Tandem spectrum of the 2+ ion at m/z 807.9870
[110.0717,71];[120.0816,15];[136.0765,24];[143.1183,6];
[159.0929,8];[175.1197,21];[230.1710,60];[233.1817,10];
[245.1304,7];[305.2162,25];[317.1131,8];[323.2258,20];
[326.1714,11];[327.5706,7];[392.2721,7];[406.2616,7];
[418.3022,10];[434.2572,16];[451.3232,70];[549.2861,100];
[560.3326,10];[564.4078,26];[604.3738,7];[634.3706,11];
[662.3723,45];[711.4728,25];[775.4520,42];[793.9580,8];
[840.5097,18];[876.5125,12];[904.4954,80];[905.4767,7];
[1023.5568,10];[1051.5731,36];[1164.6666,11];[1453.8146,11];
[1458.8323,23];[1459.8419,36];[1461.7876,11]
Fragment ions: y1 451.3232, y2 564.4078, y3 711.4728, y4 840.5097, b1 434.2572, b2 549.2861, b3 662.3723, b4 775.4520, b5 904.4954, b6 1051.5731, b7 1164.6666, a1 406.2616, a3 634.3706, immonium F 120.0816, intact tag 305.2162
Potential peptides:
1) (tmtpro)-EDILEFIK(tmtpro) - secure, 99%
PTMs: a TMTpro tag on the N-terminus and a TMTpro tag on K8; Chemical formula: C63[13C]14H125N11[15N]4O21; Precursor mass error: +4.3 ppm; Intensity explained: 57%; Bond coverage: 7 of 7; Species: Mus musculus; Precursor neutral mass: 1613.959 Da; Residues the ladder does not order: none

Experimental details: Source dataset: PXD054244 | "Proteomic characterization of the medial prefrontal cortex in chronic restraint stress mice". The biological material was derived from Mus musculus. Proteins were subjected to digestion with trypsin. Instrument of acquisition: Orbitrap Fusion Lumos.